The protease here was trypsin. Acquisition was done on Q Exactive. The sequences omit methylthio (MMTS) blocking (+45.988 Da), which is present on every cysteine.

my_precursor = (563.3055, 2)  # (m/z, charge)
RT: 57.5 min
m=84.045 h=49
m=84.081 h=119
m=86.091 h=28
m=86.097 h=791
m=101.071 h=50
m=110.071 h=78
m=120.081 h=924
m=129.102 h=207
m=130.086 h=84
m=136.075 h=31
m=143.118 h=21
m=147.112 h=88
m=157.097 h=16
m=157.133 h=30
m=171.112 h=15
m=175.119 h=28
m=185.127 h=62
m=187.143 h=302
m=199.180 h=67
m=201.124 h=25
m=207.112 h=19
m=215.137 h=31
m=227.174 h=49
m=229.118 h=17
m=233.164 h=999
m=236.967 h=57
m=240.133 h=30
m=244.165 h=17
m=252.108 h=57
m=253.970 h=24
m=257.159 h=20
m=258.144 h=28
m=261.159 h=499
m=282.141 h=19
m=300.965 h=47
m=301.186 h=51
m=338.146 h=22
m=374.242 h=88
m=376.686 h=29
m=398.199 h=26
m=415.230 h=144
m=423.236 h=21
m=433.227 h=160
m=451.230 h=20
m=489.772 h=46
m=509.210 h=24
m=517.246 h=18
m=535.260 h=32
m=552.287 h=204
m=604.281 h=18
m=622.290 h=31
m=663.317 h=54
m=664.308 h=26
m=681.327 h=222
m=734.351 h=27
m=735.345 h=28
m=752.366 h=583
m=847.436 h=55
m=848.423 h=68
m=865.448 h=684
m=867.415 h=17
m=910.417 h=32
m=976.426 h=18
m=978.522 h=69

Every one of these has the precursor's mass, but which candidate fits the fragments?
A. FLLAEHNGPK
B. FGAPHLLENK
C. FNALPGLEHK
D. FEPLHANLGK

A. Number of matched b and y ions: 13 for A, 6 for B, 3 for C and 3 for D.

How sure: 99%
Fragment ions: 84.05: imm(E-H2O); 84.08: imm(K-NH3); 86.10: imm(L/I); 110.07: imm(H); 120.08: imm(F); 129.10: y1-H2O; 130.09: y1-NH3; 147.11: y1; 157.13: LA-CO internal; 185.13: LA internal; 199.18: LL-CO internal; 227.17: LL internal; 233.16: a2; 244.17: y2; 252.11: HN internal; 261.16: b2; 301.19: y3; 338.15: AEH internal; 374.24: b3; 376.69: y7^2; 398.20: y4-NH3; 415.23: y4; 433.23: y8^2; 451.23: LAEH internal; 489.77: y9^2; 535.26: y5-NH3; 552.29: y5; 663.32: y6-H2O; 664.31: y6-NH3; 681.33: y6; 734.35: y7-H2O; 735.35: y7-NH3; 752.37: y7; 847.44: y8-H2O; 848.42: y8-NH3; 865.45: y8